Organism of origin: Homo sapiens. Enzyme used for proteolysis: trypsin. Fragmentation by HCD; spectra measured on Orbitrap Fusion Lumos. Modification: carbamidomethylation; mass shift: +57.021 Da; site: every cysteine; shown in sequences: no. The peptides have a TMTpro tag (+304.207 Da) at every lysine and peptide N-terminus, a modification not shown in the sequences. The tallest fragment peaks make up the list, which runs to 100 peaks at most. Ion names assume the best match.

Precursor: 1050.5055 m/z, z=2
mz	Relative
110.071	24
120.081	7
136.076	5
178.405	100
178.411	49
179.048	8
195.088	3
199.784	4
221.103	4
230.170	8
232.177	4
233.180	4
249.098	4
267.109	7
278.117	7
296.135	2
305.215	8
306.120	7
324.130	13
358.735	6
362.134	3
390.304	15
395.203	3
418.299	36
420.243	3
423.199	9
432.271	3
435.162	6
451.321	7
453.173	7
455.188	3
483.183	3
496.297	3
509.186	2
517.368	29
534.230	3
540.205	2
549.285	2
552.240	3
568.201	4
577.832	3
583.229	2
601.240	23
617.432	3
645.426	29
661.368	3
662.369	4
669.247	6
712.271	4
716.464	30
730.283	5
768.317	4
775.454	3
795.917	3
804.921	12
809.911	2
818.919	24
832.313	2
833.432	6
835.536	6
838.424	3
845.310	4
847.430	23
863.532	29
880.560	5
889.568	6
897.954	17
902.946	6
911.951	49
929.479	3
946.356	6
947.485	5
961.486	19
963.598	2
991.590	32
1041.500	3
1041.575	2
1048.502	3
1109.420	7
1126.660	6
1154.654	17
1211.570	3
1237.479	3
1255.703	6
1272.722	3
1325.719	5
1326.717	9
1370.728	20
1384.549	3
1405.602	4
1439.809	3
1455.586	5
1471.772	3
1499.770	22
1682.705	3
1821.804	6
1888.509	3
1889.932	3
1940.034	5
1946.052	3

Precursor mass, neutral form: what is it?
2098.996 Da. Working: subtract the proton mass 1.00728 from the m/z, then multiply by 2.

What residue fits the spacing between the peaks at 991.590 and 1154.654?
Gap: 163.064 | Match: tyrosine (Y) | Residue mass: 163.063

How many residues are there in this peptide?
Residue count: 15.

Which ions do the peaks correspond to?
- y1 +C, 179.048
- y2 +V, 278.117
- y5 +HGE, 601.240
- y6 +E, 730.283
- y7 +D, 845.310
- y8 +T, 946.356
- y9 +Y, 1109.420
- y10 +Q, 1237.479
- y11 +F, 1384.549
- y12 +A, 1455.586
- y14 +VQ, 1682.705
- b1 +L, 418.299
- b2 +V, 517.368
- b3 +Q, 645.426
- b4 +A, 716.464
- b5 +F, 863.532
- b6 +Q, 991.590
- b7 +Y, 1154.654
- b8 +T, 1255.703
- b9 +D, 1370.728
- b10 +E, 1499.770
- b11++ +H, 818.919
- b12++ +G, 847.430
- b13++ +E, 911.951
- b14++ +V, 961.486
- y5-H2O, 583.229
- y6-H2O, 712.271
- b11-H2O++, 809.911
- b12-H2O++, 838.424
- b13-H2O++, 902.946
- a1, 390.304
- a3, 617.432
- a5, 835.536
- a6, 963.598
- a7, 1126.660
- a10, 1471.772
- precursor-H2O++, 1041.500
- internal HG, 195.088
- internal EH-H2O, 249.098
- internal EH, 267.109
- internal EHG-H2O, 306.120
- internal EHG, 324.130
- internal HGEV, 423.199
- internal EHGE, 453.173
- internal TDEH, 483.183
- internal YTDE, 509.186
- immonium H, 110.071
- immonium F, 120.081
- immonium Y, 136.076
- cleaved tag, 305.215

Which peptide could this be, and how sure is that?
LVQAFQYTDEHGEVC - confident, 99%

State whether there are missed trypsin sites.
The peptide contains none.